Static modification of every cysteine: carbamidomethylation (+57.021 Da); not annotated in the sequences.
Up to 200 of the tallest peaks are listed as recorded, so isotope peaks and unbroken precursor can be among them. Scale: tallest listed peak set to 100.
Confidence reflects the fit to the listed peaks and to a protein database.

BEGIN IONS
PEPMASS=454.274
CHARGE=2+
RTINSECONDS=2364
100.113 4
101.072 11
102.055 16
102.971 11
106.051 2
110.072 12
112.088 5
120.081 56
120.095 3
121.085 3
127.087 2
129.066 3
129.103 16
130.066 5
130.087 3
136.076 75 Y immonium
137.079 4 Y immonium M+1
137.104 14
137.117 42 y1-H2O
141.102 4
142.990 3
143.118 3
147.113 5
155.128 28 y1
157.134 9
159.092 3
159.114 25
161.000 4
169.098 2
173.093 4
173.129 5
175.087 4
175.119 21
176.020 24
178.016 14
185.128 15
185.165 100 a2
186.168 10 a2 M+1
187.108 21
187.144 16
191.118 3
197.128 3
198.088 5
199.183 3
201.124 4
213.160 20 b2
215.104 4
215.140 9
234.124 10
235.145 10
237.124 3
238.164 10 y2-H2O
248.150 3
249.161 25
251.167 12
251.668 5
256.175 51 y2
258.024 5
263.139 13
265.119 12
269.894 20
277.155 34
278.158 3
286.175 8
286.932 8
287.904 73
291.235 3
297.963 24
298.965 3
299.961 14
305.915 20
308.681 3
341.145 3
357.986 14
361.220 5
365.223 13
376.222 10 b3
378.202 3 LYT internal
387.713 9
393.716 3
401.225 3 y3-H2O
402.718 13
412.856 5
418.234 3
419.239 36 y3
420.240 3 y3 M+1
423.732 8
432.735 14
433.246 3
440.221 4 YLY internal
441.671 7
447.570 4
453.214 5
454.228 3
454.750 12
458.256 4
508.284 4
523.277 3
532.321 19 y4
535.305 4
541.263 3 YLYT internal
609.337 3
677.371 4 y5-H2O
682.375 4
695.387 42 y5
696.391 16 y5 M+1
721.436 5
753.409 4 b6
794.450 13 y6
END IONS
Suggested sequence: IVYLYTK[Label:13C(6)15N(2)] 0.99
PTMs: a heavy SILAC label on K7
Matched intensity: 37%
Cleavages seen: 6 of 6
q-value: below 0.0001
Observed mass: 906.533 Da
Order not fixed by the main ion series: none

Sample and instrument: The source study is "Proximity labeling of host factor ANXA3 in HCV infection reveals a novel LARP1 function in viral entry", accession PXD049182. Experimental condition: organism: Homo sapiens; hepatitis C virus; strain: Huh7.5; material: cell lysate streptavidin pull-down; extract: biotinylated proteins, streptavidin enrichment, in-gel trypsin digest. Proteolysis was carried out with trypsin. Run on Q Exactive, fragmented with HCD.